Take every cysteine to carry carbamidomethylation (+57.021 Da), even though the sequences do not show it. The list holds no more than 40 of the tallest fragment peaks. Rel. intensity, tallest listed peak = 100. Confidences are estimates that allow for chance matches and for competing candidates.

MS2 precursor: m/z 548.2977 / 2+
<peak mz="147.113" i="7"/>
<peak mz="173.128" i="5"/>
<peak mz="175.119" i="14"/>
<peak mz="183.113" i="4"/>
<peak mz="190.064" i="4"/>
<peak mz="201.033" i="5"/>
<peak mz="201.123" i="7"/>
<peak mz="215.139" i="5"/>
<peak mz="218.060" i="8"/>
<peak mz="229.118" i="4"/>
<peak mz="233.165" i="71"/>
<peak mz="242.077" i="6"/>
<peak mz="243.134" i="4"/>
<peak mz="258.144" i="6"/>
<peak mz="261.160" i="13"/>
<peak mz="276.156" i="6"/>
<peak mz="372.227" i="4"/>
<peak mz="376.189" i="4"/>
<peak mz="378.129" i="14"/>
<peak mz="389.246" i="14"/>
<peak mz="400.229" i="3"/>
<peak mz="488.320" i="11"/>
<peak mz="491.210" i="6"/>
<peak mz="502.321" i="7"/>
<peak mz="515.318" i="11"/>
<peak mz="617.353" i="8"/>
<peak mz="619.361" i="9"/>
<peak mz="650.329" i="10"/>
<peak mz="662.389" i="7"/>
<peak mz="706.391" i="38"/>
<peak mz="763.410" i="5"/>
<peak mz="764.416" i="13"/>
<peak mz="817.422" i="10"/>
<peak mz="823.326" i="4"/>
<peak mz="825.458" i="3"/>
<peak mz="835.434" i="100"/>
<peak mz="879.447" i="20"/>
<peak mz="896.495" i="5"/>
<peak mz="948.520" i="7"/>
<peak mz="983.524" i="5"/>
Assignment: FIESMVTIR
ID confidence: near certain
Close rivals: nothing close
Modifications: none | Molecular formula: C49H82N12O14S | Precursor error: +1.3 ppm | Share of listed intensity explained: 62% | Bond coverage: 6 of 8 | Protein match: Glycine dehydrogenase (decarboxylating) (gcvP, Q6MPZ6) | Protein's organism: Bdellovibrio bacteriovorus | Observed mass: 1094.581 Da | Order taken from the database: V6-I8
Explained peaks:
* 175.12 = y1
* 488.32 = y4
* 619.36 = y5
* 706.39 = y6
* 835.43 = y7
* 948.52 = y8
* 261.16 = b2
* 372.23 = y3-NH3
* 817.42 = y7-H2O
* 233.17 = a2
* 173.13 = VT-CO internal
* 183.11 = VT-H2O internal
* 201.12 = VT internal
* 215.14 = TI internal
* 243.13 = IE internal

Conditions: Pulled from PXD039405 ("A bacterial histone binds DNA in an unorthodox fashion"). The digest was prepared with trypsin. Fragmentation = HCD.